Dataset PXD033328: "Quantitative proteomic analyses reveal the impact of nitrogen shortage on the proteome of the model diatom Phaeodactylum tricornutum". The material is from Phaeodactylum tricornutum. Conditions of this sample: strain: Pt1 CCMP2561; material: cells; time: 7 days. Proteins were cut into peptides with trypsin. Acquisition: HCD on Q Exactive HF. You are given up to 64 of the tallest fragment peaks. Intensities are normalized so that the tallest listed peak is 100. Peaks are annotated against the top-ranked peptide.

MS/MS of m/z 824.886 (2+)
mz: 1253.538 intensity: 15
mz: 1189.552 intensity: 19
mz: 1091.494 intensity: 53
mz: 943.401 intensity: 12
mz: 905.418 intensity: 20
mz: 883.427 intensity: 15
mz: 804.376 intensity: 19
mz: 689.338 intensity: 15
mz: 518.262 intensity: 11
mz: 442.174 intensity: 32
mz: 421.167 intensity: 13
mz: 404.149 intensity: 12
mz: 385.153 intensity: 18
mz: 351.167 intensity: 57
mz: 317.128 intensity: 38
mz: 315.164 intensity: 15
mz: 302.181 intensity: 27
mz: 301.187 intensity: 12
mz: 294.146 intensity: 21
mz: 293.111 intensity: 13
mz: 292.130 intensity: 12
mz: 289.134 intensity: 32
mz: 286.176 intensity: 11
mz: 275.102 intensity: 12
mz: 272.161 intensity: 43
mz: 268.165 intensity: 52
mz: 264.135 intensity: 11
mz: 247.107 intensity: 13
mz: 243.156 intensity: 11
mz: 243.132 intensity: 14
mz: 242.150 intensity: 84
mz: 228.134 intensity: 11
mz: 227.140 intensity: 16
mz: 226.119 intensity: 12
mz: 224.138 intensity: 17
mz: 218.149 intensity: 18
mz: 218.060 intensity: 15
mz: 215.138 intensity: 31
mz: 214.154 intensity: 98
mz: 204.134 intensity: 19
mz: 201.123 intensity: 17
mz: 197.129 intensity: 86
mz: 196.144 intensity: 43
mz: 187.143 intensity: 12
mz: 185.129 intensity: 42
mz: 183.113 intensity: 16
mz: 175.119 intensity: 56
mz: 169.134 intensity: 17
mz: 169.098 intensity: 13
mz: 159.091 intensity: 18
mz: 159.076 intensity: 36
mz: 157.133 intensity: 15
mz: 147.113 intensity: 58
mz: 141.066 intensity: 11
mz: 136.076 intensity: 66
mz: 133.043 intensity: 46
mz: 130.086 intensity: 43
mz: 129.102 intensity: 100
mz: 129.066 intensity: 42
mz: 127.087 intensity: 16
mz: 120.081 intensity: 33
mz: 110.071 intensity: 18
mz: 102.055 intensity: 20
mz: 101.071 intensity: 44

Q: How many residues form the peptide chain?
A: It contains 14 residues.

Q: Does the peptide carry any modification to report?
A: Yes, record carbamidomethylation on C3.

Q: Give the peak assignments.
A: 147.113 is y1 | 218.149 is y2 | 689.338 is y6 | 804.376 is y7 | 905.418 is y8 | 1091.494 is y9 | 242.150 is b2 | 129.102 is y1-H2O | 130.086 is y1-NH3 | 201.123 is y2-NH3 | 224.138 is b2-H2O | 385.153 is b3-NH3 | 442.174 is b4-NH3 | 943.401 is b8-NH3 | 101.071 is a1 | 214.154 is a2 | 317.128 is int C(cam)GV | 102.055 is immonium E | 133.043 is immonium C(cam) | 159.091 is immonium W

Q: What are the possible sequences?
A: QIC(cam)GVWTDNDELAK
How sure: 99%